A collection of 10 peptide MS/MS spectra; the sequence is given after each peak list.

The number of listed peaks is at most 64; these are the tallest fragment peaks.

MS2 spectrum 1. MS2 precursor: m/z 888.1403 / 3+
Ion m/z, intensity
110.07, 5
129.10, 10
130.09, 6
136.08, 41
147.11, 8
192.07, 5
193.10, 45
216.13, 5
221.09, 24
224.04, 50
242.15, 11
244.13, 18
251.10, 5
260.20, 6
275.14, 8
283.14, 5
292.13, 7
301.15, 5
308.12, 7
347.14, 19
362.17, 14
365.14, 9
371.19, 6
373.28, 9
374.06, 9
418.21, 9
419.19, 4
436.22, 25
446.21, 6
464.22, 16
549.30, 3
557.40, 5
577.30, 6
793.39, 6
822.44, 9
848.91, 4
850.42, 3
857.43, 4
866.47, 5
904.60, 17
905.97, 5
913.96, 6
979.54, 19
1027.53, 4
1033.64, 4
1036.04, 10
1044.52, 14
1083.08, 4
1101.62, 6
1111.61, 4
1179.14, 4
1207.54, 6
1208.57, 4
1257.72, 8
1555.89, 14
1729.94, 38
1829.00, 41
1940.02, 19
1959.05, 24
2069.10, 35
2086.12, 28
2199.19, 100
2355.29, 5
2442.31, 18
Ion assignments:
* 147.11 = y1 +K
* 260.20 = y2 +L
* 373.28 = y3 +I
* 557.40 = y5 +AI
* 904.60 = y8 +PLH
* 1033.64 = y9 +E
* 1257.72 = y11 +SH
* 1555.89 = y14 +GIQ
* 1729.94 = y15 +C[+71.0371]
* 1829.00 = y16 +V
* 979.54 = y17++ +E
* 2086.12 = y18 +Q
* 2199.19 = y19 +L
* 2355.29 = y21 +GV
* 2442.31 = y22 +S
* 221.09 = b2 +GY
* 308.12 = b3 +S
* 365.14 = b4 +G
* 464.22 = b5 +V
* 577.30 = b6 +L
* 129.10 = y1-H2O
* 130.09 = y1-NH3
* 1940.02 = y17-H2O
* 2069.10 = y18-NH3
* 347.14 = b4-H2O
* 446.21 = b5-H2O
* 193.10 = a2
* 436.22 = a5
* 549.30 = a6
* 242.15 = internal-LQ
* 244.13 = internal-SGV
* 251.10 = internal-YS
* 371.19 = internal-LQE
* 110.07 = imm. H
* 136.08 = imm. Y
Putative IDs: {"GYSGVLQEVC[+71.0371]GIQSHEPLHAIILK": "fairly high, 90%"}
Taxon: Bacillus subtilis
Neutral mass: 2661.399 Da

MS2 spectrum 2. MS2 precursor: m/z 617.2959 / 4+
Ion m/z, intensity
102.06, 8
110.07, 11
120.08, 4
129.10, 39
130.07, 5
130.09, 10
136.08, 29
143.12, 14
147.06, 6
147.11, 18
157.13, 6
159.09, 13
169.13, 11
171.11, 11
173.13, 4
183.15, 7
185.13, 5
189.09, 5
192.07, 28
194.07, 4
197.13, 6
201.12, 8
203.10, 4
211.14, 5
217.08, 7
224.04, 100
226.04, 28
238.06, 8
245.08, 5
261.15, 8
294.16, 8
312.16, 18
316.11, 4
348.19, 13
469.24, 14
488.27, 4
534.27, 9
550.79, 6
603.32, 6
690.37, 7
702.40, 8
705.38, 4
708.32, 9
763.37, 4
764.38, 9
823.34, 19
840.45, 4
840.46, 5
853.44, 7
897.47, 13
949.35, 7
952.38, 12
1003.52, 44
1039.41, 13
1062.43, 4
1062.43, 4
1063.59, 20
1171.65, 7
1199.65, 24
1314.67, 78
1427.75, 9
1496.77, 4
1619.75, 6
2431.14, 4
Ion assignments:
* 147.11 = y1 +K
* 261.15 = y2 +N
* 348.19 = y3 +S
* 534.27 = y4 +W
* 708.32 = y5 +C[+71.0371]
* 823.34 = y6 +D
* 952.38 = y7 +E
* 1039.41 = y8 +S
* 840.46 = b7
* 1003.52 = b8 +Y
* 550.79 = b9++ +P
* 1199.65 = b10 +V
* 1314.67 = b11 +D
* 1427.75 = b12 +L
* 129.10 = y1-H2O
* 130.09 = y1-NH3
* 705.38 = b12-H2O++
* 1496.77 = b13-H2O
* 1171.65 = a10
* 312.16 = internal-PVD
* 102.06 = imm. E
* 136.08 = imm. Y
* 159.09 = imm. W
Putative IDs: {"RISKPEEYPVDLSEDC[+71.0371]WSNK": "fairly high, 90%"}
Taxon: Bacillus subtilis
Neutral mass: 2465.154 Da

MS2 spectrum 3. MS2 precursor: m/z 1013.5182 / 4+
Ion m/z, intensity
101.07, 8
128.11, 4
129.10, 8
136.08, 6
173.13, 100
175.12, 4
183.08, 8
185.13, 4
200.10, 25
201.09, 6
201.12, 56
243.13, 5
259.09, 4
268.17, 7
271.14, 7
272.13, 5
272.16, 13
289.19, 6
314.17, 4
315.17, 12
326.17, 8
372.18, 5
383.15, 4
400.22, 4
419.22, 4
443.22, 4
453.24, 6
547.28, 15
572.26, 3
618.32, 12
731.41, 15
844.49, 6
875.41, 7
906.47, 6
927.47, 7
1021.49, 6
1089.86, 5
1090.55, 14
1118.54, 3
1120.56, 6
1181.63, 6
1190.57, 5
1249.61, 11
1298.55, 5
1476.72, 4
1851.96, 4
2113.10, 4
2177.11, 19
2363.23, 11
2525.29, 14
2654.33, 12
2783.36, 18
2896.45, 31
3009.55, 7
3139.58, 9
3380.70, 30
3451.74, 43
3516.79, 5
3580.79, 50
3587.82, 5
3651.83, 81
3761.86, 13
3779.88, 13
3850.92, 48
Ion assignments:
* 175.12 = y1 +R
* 906.47 = y7
* 1021.49 = y8 +D
* 1120.56 = y9 +V
* 1249.61 = y10 +E
* 1476.72 = y12 +NI
* 1851.96 = y15 +YVI
* 2177.11 = y18 +PID
* 1181.63 = y20++ +GK
* 2525.29 = y21 +Y
* 2654.33 = y22 +E
* 2783.36 = y23 +E
* 2896.45 = y24 +L
* 3009.55 = y25 +I
* 1089.86 = y27+++ +EE
* 3380.70 = y28 +L
* 3451.74 = y29 +A
* 3580.79 = y30 +E
* 3651.83 = y31 +A
* 3779.88 = y32 +Q
* 3850.92 = y33 +A
* 201.12 = b2 +TV
* 272.16 = b3 +A
* 400.22 = b4 +Q
* 2113.10 = y18-CH4SO
* 3516.79 = y30-CH4SO
* 3587.82 = y31-CH4SO
* 3761.86 = y32-H2O
* 453.24 = b5-H2O
* 173.13 = a2
* 185.13 = internal-AL
* 200.10 = internal-AQ
* 243.13 = internal-LE
* 259.09 = internal-EE
* 271.14 = internal-AQA
* 272.13 = internal-AEA
* 314.17 = internal-EAL
* 372.18 = internal-LEE
* 443.22 = internal-EALE
* 101.07 = imm. Q
* 136.08 = imm. Y
Putative IDs: {"TVAQAEALEEILEEYGKPIDYVINIEVDKDVLM[Oxidation]ER": "high, 99%"}
Taxon: Bacillus subtilis
Neutral mass: 4050.044 Da

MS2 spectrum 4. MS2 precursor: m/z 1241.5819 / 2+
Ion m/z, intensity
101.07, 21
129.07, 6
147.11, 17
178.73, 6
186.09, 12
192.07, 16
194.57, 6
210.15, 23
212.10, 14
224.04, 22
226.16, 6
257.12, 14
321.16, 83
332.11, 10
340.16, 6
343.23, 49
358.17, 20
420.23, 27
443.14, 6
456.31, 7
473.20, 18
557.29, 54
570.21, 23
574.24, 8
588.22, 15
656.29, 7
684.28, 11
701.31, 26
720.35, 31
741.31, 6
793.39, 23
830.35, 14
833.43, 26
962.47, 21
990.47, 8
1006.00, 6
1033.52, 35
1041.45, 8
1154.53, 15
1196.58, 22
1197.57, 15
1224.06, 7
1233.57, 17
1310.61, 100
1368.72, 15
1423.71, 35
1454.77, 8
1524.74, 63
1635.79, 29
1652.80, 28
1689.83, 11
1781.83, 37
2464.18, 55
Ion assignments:
* 147.11 = y1 +K
* 321.16 = y2 +C[+71.0371]
* 420.23 = y3 +V
* 557.29 = y4 +H
* 720.35 = y5 +Y
* 833.43 = y6 +L
* 962.47 = y7 +E
* 1033.52 = y8 +A
* 1196.58 = y9 +Y
* 1310.61 = y10 +N
* 1423.71 = y11 +I
* 1524.74 = y12 +T
* 1652.80 = y13 +Q
* 1781.83 = y14 +E
* 129.07 = b2 +AG
* 257.12 = b3 +Q
* 358.17 = b4 +T
* 473.20 = b5 +D
* 588.22 = b6 +D
* 701.31 = b7 +L
* 830.35 = b8 +E
* 1635.79 = y13-NH3
* 1197.57 = y20-NH3++
* 340.16 = b4-H2O
* 570.21 = b6-H2O
* 684.28 = b7-NH3
* 1041.45 = b10-H2O
* 1154.53 = b11-H2O
* 101.07 = a2
* 186.09 = internal-GQ
* 332.11 = internal-TDD
Putative IDs: {"AGQTDDLEQTINYAELYHVC[+71.0371]K": "fairly high, 90%"}
Taxon: Bacillus subtilis
Neutral mass: 2481.149 Da

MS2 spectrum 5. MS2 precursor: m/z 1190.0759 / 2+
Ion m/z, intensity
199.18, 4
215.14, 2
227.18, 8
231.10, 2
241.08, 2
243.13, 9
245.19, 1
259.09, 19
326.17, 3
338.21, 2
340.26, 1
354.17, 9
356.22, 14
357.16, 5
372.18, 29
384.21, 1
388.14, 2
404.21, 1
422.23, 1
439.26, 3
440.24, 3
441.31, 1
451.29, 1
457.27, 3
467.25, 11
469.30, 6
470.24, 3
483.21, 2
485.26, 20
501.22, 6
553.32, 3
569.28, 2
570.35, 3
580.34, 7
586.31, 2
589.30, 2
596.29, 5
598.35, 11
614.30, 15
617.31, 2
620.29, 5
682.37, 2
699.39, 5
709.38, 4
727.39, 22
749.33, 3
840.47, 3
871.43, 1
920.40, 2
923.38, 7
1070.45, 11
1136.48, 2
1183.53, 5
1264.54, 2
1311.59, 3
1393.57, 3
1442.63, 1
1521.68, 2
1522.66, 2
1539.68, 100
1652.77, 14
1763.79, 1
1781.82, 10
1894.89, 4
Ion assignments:
* 404.21 = y3 +QEK
* 620.29 = y5 +SE
* 749.33 = y6 +E
* 923.38 = y7 +C[+71.0371]
* 1070.45 = y8 +F
* 1183.53 = y9 +I
* 1311.59 = y10 +Q
* 1442.63 = y11 +M
* 1539.68 = y12 +P
* 1652.77 = y13 +I
* 1781.82 = y14 +E
* 1894.89 = y15 +L
* 259.09 = b2 +EE
* 372.18 = b3 +I
* 485.26 = b4 +L
* 598.35 = b5 +L
* 727.39 = b6 +E
* 840.47 = b7 +I
* 1521.68 = y12-H2O
* 1522.66 = y12-NH3
* 1763.79 = y14-H2O
* 241.08 = b2-H2O
* 354.17 = b3-H2O
* 467.25 = b4-H2O
* 580.34 = b5-H2O
* 709.38 = b6-H2O
* 231.10 = a2
* 457.27 = a4
* 570.35 = a5
* 699.39 = a6
* 199.18 = internal-IL-CO
* 215.14 = internal-EI-CO
* 227.18 = internal-IL
* 243.13 = internal-EI
* 338.21 = internal-EIL-H2O
* 340.26 = internal-ILL
* 356.22 = internal-EIL
* 357.16 = internal-PMQ
* 469.30 = internal-EILL
* 470.24 = internal-IPMQ
* 617.31 = internal-PMQIF
Putative IDs: {"EEILLEIPMQIFC[+71.0371]ESEQEK": "fairly high, 90%"}
Taxon: Bacillus subtilis
Neutral mass: 2378.137 Da

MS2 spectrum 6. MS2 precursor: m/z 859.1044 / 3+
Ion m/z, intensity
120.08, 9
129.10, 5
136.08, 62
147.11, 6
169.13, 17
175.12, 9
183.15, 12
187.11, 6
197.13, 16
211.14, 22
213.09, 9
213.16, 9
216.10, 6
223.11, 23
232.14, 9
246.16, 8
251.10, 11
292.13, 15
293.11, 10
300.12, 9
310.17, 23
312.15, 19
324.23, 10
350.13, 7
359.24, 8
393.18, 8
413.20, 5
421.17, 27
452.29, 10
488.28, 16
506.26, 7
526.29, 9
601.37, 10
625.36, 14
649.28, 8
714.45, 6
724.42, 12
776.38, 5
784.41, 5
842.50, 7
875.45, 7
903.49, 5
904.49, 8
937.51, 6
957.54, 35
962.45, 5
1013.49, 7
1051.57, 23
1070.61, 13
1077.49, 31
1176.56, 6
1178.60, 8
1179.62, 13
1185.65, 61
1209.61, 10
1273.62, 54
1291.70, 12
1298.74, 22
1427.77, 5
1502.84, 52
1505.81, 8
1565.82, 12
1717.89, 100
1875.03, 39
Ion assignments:
* 147.11 = y1 +K
* 310.17 = y2 +Y
* 962.45 = y8
* 1077.49 = y9 +D
* 1176.56 = y10 +V
* 1273.62 = y11 +P
* 251.10 = b2 +YS
* 776.38 = b7
* 875.45 = b8 +V
* 129.10 = y1-H2O
* 1013.49 = y9-CH4SO
* 1209.61 = y11-CH4SO
* 223.11 = a2
* 300.12 = internal-SPD
* 312.15 = internal-PVD
* 413.20 = internal-PDSI
* 526.29 = internal-PDSII
* 625.36 = internal-PDSIIV
* 136.08 = imm. Y
Putative IDs: {"YSPDSIIVVLTNPVDAM[Oxidation]TYAVYK": "fairly high, 90%"}
Taxon: Bacillus subtilis
Neutral mass: 2574.291 Da

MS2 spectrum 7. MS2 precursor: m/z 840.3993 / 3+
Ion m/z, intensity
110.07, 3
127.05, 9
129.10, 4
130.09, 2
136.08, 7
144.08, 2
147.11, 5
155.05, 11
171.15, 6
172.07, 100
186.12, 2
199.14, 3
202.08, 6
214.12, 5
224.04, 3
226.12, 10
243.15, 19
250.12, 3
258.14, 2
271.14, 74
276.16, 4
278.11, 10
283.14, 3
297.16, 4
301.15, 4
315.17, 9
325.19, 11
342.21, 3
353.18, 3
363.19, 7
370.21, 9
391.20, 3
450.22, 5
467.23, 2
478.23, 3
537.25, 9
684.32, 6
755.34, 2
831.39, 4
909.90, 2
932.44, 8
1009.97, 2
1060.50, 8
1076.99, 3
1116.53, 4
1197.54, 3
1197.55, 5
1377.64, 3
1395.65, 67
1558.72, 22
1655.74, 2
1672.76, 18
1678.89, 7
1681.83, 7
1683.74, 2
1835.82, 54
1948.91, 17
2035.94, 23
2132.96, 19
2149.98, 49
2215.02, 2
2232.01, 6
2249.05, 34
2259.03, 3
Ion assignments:
* 147.11 = y1 +K
* 276.16 = y2 +E
* 363.19 = y3 +S
* 450.22 = y4 +S
* 537.25 = y5 +S
* 684.32 = y6 +F
* 831.39 = y7 +F
* 932.44 = y8 +T
* 1060.50 = y9 +Q
* 1197.55 = y10 +H
* 1395.65 = y12 +PT
* 1558.72 = y13 +Y
* 1672.76 = y14 +N
* 1835.82 = y15 +Y
* 1948.91 = y16 +I
* 2035.94 = y17 +S
* 2149.98 = y18 +N
* 2249.05 = y19 +V
* 172.07 = b2 +GN
* 271.14 = b3 +V
* 370.21 = b4 +V
* 129.10 = y1-H2O
* 130.09 = y1-NH3
* 258.14 = y2-H2O
* 1377.64 = y12-H2O
* 1655.74 = y14-NH3
* 909.90 = y15-NH3++
* 1009.97 = y17-NH3++
* 2132.96 = y18-NH3
* 2232.01 = y19-NH3
* 1116.53 = y19-NH3++
* 155.05 = b2-NH3
* 353.18 = b4-NH3
* 467.23 = b5-NH3
* 144.08 = a2
* 243.15 = a3
* 342.21 = a4
* 171.15 = internal-VV-CO
* 186.12 = internal-NV-CO
* 199.14 = internal-VV
* 202.08 = internal-NS
* 214.12 = internal-NV
* 250.12 = internal-YN-CO
* 278.11 = internal-YN
* 283.14 = internal-VNS-H2O
* 297.16 = internal-NSI-H2O
* 301.15 = internal-VNS
* 315.17 = internal-NSI
* 391.20 = internal-IYN
* 478.23 = internal-NSIY
* 110.07 = imm. H
* 136.08 = imm. Y
Putative IDs: {"GNVVNSIYNYPTHQTFFSSSEK": "high, 99%"}
Taxon: Bacillus subtilis
Neutral mass: 2518.176 Da

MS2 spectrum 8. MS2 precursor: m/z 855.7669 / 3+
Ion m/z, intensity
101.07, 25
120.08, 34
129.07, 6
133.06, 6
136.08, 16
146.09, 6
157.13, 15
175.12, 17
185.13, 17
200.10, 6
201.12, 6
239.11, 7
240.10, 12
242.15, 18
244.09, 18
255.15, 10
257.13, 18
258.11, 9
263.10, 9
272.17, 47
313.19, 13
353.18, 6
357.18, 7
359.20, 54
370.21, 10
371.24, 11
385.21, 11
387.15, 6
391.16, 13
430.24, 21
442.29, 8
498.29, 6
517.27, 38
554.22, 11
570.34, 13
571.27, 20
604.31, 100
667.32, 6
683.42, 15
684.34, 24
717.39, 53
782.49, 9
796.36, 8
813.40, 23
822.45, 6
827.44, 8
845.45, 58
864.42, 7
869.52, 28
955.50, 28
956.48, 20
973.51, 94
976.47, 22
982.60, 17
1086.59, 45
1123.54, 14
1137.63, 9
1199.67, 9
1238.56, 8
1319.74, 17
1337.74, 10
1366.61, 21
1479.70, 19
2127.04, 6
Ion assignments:
* 175.12 = y1 +R
* 272.17 = y2 +P
* 359.20 = y3 +S
* 430.24 = y4 +A
* 517.27 = y5 +S
* 604.31 = y6 +S
* 717.39 = y7 +L
* 845.45 = y8 +Q
* 973.51 = y9 +Q
* 1086.59 = y10 +I
* 1199.67 = y11 +L
* 185.13 = b2 +LA
* 313.19 = b3 +Q
* 813.40 = b7
* 976.47 = b8 +Y
* 1123.54 = b9 +F
* 1238.56 = b10 +D
* 1366.61 = b11 +Q
* 1479.70 = b12 +L
* 255.15 = y2-NH3
* 827.44 = y8-H2O
* 955.50 = y9-H2O
* 956.48 = y9-NH3
* 157.13 = a2
* 200.10 = internal-AQ
* 201.12 = internal-LS
* 240.10 = internal-QE-H2O
* 242.15 = internal-QL
* 244.09 = internal-DQ
* 257.13 = internal-QQ
* 258.11 = internal-QE
* 263.10 = internal-FD
* 357.18 = internal-DQL
* 370.21 = internal-IQQ
* 387.15 = internal-QEE
* 391.16 = internal-FDQ
* 101.07 = imm. Q
* 120.08 = imm. F
* 136.08 = imm. Y
Putative IDs: {"LAQEEIEYFDQLIQQLSSASPR": "high, 99%"}
Taxon: Bacillus subtilis
Neutral mass: 2564.279 Da

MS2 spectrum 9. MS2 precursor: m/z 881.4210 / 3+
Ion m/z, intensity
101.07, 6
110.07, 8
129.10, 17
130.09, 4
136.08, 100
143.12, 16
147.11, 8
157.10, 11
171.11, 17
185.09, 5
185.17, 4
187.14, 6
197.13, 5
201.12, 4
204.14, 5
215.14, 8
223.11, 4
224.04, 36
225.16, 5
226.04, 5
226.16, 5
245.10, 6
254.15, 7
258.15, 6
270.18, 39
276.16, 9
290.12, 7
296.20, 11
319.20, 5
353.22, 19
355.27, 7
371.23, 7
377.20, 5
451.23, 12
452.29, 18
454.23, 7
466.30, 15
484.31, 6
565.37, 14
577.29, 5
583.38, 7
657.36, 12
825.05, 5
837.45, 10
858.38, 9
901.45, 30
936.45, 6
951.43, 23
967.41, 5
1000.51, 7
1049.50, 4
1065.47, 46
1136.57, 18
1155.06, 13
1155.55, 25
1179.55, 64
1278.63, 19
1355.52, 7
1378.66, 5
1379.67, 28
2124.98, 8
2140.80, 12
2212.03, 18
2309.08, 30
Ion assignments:
* 936.45 = y8
* 1136.57 = y10 +SL
* 2124.98 = y19
* 2212.03 = y20 +S
* 2309.08 = y21 +P
* 171.11 = b2 +GI
* 143.12 = a2
* 258.15 = internal-SLG
* 101.07 = imm. Q
* 110.07 = imm. H
* 136.08 = imm. Y
Putative IDs: {"GIYPSSANYSTDLHSLGQYVQEGR": "fairly high, 90%"}
Taxon: Bacillus subtilis
Neutral mass: 2641.241 Da

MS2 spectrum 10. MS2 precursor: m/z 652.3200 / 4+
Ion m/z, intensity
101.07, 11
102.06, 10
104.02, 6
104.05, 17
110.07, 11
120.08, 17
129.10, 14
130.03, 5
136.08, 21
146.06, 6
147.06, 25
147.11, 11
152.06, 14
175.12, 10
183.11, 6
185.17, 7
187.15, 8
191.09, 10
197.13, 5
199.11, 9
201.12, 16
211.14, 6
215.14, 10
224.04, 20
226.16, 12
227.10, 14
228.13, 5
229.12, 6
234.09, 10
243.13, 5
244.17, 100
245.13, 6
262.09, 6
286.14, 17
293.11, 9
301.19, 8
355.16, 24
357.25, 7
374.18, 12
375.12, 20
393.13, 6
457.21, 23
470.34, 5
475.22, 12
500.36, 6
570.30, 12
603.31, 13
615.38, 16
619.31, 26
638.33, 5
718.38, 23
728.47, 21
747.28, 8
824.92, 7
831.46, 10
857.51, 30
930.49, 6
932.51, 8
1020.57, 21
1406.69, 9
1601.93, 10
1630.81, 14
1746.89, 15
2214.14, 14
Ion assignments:
* 147.11 = y1 +K
* 244.17 = y2 +P
* 357.25 = y3 +L
* 470.34 = y4 +I
* 638.33 = y11++
* 1406.69 = y12 +M
* 1746.89 = y15 +VQL
* 930.49 = y16++ +I
* 2214.14 = y19 +PEQ
* 393.13 = b3 +MSC[+71.0371]
* 747.28 = b6 +PEQ
* 129.10 = y1-H2O
* 226.16 = y2-H2O
* 1630.81 = y14-NH3
* 375.12 = b3-H2O
* 191.09 = a2
* 286.14 = internal-LDG
* 355.16 = internal-PEQ
* 101.07 = imm. Q
* 102.06 = imm. E
* 104.05 = imm. M
* 110.07 = imm. H
Putative IDs: {"MSC[+71.0371]PEQIVQLMHMHLDGDILPK": "fairly high, 90%"}
Taxon: Bacillus subtilis
Neutral mass: 2605.251 Da

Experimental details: Sample: Bacillus subtilis subsp. subtilis str. 168. In-cell crosslinking mass spectrometry (DSSO crosslinker) and co-fractionation mass spectrometry were combined to identify protein–protein interactions in Bacillus subtilis 168. The interactions were then modelled with AlphaFold-Multimer. A whole-cell label-free proteome of untreated cells was used to estimate protein abundance. Proteolysis: trypsin. Spectra from Q Exactive.